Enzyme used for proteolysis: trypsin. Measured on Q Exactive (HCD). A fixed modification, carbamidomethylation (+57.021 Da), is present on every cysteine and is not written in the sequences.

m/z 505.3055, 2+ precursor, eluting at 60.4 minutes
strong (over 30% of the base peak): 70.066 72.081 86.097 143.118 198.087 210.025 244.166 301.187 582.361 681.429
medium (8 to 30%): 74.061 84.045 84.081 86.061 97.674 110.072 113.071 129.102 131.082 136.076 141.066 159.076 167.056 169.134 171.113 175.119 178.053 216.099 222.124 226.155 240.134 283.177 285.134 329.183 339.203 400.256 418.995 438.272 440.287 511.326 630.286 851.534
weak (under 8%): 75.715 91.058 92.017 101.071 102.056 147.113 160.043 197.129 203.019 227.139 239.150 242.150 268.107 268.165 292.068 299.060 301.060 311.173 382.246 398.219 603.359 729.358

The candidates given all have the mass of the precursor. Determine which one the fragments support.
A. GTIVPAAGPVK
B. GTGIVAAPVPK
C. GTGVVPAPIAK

GTGIVAAPVPK, labeled B.

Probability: 99%
Ion assignments: 147.113 = y1 +K | 244.166 = y2 +P | 440.287 = y4 +PV | 511.326 = y5 +A | 582.361 = y6 +A | 681.429 = y7 +V | 851.534 = y9 +GI | 159.076 = b2 +GT | 216.099 = b3 +G | 329.183 = b4 +I | 129.102 = y1-H2O | 226.155 = y2-H2O | 227.139 = y2-NH3 | 141.066 = b2-H2O | 198.087 = b3-H2O | 311.173 = b4-H2O | 131.082 = a2 | 301.187 = a4 | 143.118 = int(GI-CO) | 169.134 = int(PV-CO) | 171.113 = int(GI) | 197.129 = int(PV) | 240.134 = int(AAP) | 242.150 = int(VAA) | 268.165 = int(APV) | 339.203 = int(VAAP) | 70.066 = imm. P | 72.081 = imm. V | 74.061 = imm. T | 84.081 = imm. K-NH3 | 86.097 = imm. L/I